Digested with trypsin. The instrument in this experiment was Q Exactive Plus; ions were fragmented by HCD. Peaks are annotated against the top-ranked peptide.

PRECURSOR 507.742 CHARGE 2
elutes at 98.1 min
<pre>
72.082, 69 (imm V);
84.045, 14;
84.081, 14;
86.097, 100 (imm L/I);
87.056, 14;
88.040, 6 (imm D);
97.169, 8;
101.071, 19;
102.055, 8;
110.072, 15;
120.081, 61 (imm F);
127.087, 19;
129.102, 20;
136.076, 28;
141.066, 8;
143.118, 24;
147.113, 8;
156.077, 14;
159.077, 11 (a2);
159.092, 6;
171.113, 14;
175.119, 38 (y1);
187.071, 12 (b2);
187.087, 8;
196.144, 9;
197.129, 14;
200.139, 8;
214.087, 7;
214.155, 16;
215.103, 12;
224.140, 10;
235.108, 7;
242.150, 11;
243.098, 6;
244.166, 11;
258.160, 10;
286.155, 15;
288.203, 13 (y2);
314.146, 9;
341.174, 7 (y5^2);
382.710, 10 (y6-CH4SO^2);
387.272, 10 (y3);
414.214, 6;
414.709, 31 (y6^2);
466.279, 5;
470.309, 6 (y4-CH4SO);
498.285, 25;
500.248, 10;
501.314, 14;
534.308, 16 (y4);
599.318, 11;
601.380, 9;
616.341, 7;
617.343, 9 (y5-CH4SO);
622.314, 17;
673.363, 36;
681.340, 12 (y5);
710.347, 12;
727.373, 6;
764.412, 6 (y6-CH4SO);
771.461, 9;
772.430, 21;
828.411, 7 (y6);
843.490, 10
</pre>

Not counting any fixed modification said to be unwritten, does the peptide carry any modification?
Yes, the following: oxidation on M4 and oxidation on M5.

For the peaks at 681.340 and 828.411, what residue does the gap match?
With a residue mass of 147.068, phenylalanine (F) matches the gap of 147.071.

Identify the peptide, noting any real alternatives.
ADFM[Oxidation]M[Oxidation]VLR
Conf.: 99%
Other possibilities: none found
Probable second peptide in the scan: QLVGDINVR, charge 2, m/z 507.29; its peaks: b2 242.150, y4 501.314, y5 616.341, y6 673.363, y7 772.430